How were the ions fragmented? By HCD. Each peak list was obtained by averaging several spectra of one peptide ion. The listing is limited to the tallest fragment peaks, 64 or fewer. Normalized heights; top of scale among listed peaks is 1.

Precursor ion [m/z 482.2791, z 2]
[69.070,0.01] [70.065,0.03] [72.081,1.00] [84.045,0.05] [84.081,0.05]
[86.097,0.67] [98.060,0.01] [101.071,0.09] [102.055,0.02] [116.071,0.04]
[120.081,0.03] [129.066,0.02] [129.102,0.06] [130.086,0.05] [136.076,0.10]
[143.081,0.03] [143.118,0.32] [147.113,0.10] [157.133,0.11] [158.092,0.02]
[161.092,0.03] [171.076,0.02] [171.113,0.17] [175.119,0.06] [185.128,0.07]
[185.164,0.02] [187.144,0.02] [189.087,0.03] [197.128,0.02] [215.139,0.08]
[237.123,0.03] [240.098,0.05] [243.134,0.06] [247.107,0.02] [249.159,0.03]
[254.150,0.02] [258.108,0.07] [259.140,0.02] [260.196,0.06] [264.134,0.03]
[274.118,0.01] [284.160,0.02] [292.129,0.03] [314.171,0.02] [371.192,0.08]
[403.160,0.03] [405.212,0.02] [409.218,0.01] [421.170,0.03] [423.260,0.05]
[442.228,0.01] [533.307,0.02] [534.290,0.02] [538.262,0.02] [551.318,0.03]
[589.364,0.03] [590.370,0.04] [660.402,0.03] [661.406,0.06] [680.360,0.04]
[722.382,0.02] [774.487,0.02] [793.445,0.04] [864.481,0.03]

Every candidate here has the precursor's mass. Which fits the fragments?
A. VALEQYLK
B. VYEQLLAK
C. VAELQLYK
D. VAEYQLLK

Candidate A, VALEQYLK.

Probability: 0.99
Peak identities:
72.081 immonium V
84.045 immonium E-H2O
84.081 immonium K-NH3
86.097 immonium L/I
101.071 immonium Q
102.055 immonium E
129.102 y1-H2O
130.086 y1-NH3
136.076 immonium Y
143.118 a2
147.113 y1
157.133 int. AL-CO
171.113 b2
185.128 int. AL
215.139 int. LE-CO
240.098 int. EQ-H2O
243.134 int. LE
258.108 int. EQ
260.196 y2
264.134 int. QY-CO
292.129 int. QY
314.171 int. ALE
371.192 int. LEQ
403.160 int. EQY-H2O
405.212 int. QYL
421.170 int. EQY
423.260 y3
442.228 int. ALEQ
533.307 y4-H2O
534.290 y4-NH3
551.318 y4
680.360 y5
793.445 y6
864.481 y7